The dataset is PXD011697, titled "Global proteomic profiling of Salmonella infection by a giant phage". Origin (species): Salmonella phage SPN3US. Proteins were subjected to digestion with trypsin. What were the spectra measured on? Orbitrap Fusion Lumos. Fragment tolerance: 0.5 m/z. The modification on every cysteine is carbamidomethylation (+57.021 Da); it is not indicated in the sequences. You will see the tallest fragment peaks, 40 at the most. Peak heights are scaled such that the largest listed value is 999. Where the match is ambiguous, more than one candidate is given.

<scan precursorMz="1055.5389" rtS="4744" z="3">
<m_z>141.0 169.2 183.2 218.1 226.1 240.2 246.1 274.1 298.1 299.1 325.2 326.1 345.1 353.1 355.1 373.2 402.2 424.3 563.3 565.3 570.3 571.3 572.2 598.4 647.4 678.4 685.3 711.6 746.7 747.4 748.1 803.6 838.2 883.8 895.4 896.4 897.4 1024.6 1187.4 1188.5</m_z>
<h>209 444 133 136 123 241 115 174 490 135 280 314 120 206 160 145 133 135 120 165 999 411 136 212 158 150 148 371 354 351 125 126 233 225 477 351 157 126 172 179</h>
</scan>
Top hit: PAEPEQEREQVQAICLVYEPIDPAAIAK
P(correct): 99%
Chemical formula: C139H222N36O46S
Matched intensity: 56%
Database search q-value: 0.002
Protein match: Uncharacterized protein (SPN3US_0232, G5DEX5)
Position in protein: 63-90
Protein's organism: Salmonella phage
Measured neutral mass: 3163.595 Da
Order taken from the database: P1-A2, P4-V11, L16-V17, P20-I21, P23-A24, A25-I26, A27-K28
Fragment matches:
- y2, 218.1
- y4, 402.2
- y6, 570.3
- y7, 685.3
- y9, 895.4
- y10, 1024.6
- y11, 1187.4
- b2, 169.2
- b3, 298.1
- b11++, 647.4
- b12++, 711.6
- b13++, 746.7
- b14++, 803.6
- b15++, 883.8
- a2, 141.0
- y6 13C, 571.3
- y9 13C, 896.4